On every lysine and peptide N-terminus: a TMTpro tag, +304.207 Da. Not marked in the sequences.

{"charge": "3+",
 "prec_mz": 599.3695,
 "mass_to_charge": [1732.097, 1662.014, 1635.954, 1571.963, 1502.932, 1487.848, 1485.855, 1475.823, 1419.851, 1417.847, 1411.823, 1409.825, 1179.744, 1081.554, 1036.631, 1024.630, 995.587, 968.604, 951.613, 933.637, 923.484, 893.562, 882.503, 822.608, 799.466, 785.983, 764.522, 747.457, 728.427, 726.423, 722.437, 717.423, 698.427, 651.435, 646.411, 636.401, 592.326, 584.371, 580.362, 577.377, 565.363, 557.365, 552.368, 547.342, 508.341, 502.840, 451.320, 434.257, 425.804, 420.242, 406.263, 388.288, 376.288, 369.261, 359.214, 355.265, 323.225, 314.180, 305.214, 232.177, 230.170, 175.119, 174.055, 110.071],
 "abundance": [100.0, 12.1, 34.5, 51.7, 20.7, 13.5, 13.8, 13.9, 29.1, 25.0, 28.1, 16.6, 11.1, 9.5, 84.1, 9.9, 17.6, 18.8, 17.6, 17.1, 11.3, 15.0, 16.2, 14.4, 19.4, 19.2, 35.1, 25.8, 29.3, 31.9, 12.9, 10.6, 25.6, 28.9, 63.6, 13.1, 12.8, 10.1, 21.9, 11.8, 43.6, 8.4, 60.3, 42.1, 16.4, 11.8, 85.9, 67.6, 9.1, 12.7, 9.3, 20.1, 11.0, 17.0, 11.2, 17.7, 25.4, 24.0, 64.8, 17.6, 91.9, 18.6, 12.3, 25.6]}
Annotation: {"305.214": "whole tag", "369.261": "b1(2+)", "425.804": "b2(2+)", "451.320": "y1", "508.341": "y2", "565.363": "y3", "728.427": "y4", "799.466": "y5", "822.608": "a2", "882.503": "y6-CH4SO", "933.637": "b3-CH4SO", "995.587": "y7-CH4SO"}
Peptide call: KLM(ox)AYGGK
Estimated probability: 0.90
Calculated monoisotopic mass: 1795.0848 Da
Precursor error: +1.1 ppm
Intensity explained: 21%
Protein match: Laminin subunit alpha-2 (Lama2, Q60675)
Precursor neutral mass: 1795.087 Da
Residues the ladder does not order: none

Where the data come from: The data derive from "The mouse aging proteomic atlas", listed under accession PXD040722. The biological source of the sample is Mus musculus. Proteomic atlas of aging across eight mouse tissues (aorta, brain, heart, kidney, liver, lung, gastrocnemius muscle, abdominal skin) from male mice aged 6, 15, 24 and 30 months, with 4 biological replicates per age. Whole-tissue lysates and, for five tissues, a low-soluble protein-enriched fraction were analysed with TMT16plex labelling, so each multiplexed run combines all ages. Sample details: strain: C57BL/6J; genotype: wild type; mixed in run: ages 6, 15, 24 and 30 months. Digestion enzyme: trypsin. The instrument in this experiment was Orbitrap Fusion Lumos.